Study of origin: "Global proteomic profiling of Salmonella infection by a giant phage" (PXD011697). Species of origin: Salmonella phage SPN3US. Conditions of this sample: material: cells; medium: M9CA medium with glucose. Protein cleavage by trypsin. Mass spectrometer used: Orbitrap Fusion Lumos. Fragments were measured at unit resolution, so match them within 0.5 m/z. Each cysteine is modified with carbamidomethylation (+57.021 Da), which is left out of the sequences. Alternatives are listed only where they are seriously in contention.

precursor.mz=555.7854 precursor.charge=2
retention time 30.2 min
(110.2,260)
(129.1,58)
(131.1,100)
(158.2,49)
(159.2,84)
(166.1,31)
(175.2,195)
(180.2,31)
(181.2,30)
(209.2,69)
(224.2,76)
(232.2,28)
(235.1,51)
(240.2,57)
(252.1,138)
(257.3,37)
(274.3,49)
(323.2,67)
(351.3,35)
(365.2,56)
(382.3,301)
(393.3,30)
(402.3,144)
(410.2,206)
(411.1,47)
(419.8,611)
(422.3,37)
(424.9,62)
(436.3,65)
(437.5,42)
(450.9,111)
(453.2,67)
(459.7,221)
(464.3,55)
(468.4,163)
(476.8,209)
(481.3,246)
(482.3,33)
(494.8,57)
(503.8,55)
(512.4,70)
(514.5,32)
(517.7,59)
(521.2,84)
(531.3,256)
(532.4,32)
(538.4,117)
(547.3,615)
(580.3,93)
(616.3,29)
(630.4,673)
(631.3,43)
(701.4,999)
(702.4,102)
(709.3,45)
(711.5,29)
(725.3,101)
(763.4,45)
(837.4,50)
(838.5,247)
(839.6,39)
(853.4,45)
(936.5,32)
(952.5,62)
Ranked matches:
* SANHAVEQVR, probability 99%
Precursor mass error: -1.4 ppm
Matched intensity: 67%
Measured neutral mass: 1109.556 Da
Residues whose order the peaks leave open: none
Labelled peaks:
Imm-H: 110.2
a2: 131.1
y1-NH3: 158.2
b2: 159.2
y1: 175.2
y2: 274.3
y6^2: 351.3
a4: 382.3
b4-NH3: 393.3
y3: 402.3
b4: 410.2
b4 13C: 411.1
y7^2: 419.8
a5: 453.2
b5-NH3: 464.3
y8^2: 476.8
b5: 481.3
b5 13C: 482.3
y9^2: 512.4
y4: 531.3
y4 13C: 532.4
b6: 580.3
y5: 630.4
y5 13C: 631.3
y6: 701.4
y6 13C: 702.4
b7: 709.3
b8: 837.4
y7: 838.5
y7 13C: 839.6
b9: 936.5
y8: 952.5